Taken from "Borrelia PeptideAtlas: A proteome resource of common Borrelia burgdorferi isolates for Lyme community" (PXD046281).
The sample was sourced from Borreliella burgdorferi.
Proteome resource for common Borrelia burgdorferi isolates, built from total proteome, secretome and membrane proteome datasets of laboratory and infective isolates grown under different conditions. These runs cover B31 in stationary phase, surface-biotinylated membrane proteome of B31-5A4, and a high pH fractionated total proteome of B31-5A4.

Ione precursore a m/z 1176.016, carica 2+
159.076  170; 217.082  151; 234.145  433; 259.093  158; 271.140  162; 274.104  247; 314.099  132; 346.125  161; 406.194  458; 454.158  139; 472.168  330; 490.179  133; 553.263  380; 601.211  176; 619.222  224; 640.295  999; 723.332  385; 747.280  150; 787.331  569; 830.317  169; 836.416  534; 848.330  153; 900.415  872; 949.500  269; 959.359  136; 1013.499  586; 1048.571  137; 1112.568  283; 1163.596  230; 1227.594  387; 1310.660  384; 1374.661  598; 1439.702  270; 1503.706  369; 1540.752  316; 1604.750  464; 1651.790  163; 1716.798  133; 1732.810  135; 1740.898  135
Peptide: SADSEEQTEFDVILM[Oxidation]SFGDSK
Reliability: 0.99
Next best: none
Modifications: oxidation on M15; Elemental formula: C99H151N23O41S; Bonds covered: 16 of 20; Neutral mass: 2350.017 Da; Residues the ladder does not order: S1-A2, S4-E5, G18-D19, S20-K21
Peak identities: 640.30: y6+, 900.42: y8+, 1374.66: y12+, 1013.50: y9+, 787.33: y7+, 836.42: y8-CH4SO+, 1604.75: y14+, 406.19: y4+, 234.15: y2+, 1227.59: y11+, 723.33: y7-CH4SO+, 1310.66: y12-CH4SO+, 553.26: y5+, 1503.71: y13+, 472.17: b5-H2O+, 1540.75: y14-CH4SO+, 1112.57: y10+, 1439.70: y13-CH4SO+, 949.50: y9-CH4SO+, 274.10: b3+, 1163.60: y11-CH4SO+, 619.22: b6+, 601.21: b6-H2O+, 159.08: b2+, 830.32: b8-H2O+, 346.13: int. SEE, 259.09: int. EE, 848.33: b8+, 217.08: int. SE, 747.28: b7+, 1048.57: y10-CH4SO+, 959.36: b9-H2O+, 1732.81: y15+, 490.18: b5+